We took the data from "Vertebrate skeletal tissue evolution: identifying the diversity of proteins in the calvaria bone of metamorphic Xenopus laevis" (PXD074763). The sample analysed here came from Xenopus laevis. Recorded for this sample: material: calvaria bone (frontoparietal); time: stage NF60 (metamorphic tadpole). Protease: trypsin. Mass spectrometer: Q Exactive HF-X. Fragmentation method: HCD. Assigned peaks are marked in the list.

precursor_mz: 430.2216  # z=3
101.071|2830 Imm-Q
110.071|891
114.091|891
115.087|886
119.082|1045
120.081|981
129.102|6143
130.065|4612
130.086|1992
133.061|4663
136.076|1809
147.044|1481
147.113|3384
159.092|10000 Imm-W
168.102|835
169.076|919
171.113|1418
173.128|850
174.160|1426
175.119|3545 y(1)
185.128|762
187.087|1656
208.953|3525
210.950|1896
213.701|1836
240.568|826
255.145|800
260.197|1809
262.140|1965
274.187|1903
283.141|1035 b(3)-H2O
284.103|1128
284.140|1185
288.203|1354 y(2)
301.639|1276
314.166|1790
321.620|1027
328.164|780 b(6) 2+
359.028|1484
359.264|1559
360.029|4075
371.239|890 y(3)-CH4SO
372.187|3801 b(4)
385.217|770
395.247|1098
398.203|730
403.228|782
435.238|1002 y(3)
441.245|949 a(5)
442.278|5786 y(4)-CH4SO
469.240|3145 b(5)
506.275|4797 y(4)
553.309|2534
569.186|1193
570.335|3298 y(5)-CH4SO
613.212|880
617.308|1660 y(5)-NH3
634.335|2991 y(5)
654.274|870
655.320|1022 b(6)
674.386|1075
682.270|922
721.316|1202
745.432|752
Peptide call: KGDAPWQAM[Oxidation]LR (confidence 99%)
Modified residues: oxidation on M9
Calculated mass: 1287.6394 Da
Mass error: +2.8 ppm
Matched intensity: 39%
Cleavages seen: 7 of 10
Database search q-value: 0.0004
Measured neutral mass: 1287.643 Da